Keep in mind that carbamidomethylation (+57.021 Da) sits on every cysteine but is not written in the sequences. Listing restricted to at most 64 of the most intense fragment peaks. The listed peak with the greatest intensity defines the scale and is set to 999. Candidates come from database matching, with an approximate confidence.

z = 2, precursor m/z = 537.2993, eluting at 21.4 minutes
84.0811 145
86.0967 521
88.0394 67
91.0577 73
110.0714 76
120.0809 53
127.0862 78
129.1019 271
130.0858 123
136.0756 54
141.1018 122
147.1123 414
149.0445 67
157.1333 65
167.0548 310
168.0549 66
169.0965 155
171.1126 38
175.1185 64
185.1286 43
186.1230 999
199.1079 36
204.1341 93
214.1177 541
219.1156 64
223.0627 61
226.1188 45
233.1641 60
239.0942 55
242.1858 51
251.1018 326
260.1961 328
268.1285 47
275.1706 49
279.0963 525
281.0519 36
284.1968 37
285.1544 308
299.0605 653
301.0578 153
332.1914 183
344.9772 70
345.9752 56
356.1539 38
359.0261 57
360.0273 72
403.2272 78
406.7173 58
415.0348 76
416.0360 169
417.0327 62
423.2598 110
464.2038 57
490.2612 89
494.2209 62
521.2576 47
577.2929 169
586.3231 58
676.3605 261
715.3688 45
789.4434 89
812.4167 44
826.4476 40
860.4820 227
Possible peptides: {"NVAIVSSAGAGK": "99%"}
Molecular formula: C45H80N14O16; Calculated mass: 1072.5877 Da; Share of listed intensity explained: 51%; Bond coverage: 10 of 11; Taxon: Nitrospira moscoviensis
Assigned peaks: 147.11 [y1], 204.13 [y2], 275.17 [y3], 332.19 [y4], 403.23 [y5], 490.26 [y6], 577.29 [y7], 676.36 [y8], 789.44 [y9], 860.48 [y10], 214.12 [b2], 285.15 [b3], 129.10 [y1-H2O], 130.09 [y1-NH3], 268.13 [b3-NH3], 186.12 [a2], 157.13 [int. AI-CO], 171.11 [int. VA], 185.13 [int. AI], 284.20 [int. VAI], 84.08 [Imm-K-NH3], 86.10 [Imm-L/I]

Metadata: Sample species: Nitrospira moscoviensis. Sample details: run type: fraction series; strain: M-1; genome: NZ_CP011801.1; material: cells; medium: NOB mineral salts medium with nitrite; setting: membrane bioreactor, steady state; extract: soluble protein fraction, high pH reversed-phase fractionated; fraction: high pH fraction 3. Digestion enzyme: trypsin. Acquisition was done on Q Exactive.